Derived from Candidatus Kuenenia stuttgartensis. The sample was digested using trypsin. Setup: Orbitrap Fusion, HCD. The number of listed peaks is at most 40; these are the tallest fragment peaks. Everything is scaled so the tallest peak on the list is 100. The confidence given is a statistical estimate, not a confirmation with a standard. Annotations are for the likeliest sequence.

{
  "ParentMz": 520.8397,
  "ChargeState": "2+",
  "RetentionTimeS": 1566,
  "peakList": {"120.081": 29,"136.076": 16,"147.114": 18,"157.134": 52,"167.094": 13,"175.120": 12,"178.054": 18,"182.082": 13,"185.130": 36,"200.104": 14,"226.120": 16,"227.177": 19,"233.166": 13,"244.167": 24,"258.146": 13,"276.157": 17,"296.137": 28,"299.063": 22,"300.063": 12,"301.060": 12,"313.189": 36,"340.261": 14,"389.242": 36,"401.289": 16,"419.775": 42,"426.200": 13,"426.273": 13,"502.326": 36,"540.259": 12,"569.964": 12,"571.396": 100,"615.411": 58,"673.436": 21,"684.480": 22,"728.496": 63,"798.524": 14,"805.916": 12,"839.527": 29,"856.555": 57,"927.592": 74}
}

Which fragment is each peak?
mz,ion
147.11,y1 +K
276.16,y2 +E
389.24,y3 +L
502.33,y4 +L
615.41,y5 +L
728.50,y6 +I
856.56,y7 +Q
927.59,y8 +A
185.13,b2 +IA
313.19,b3 +Q
426.27,b4 +I
258.15,y2-H2O
839.53,y7-NH3
419.78,y7-H2O^2+
157.13,a2
200.10,internal AQ
227.18,internal IL
340.26,internal ILL

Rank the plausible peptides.
IAQILLLEK
Probability: 99%

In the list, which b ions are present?
b2, b3 and b4.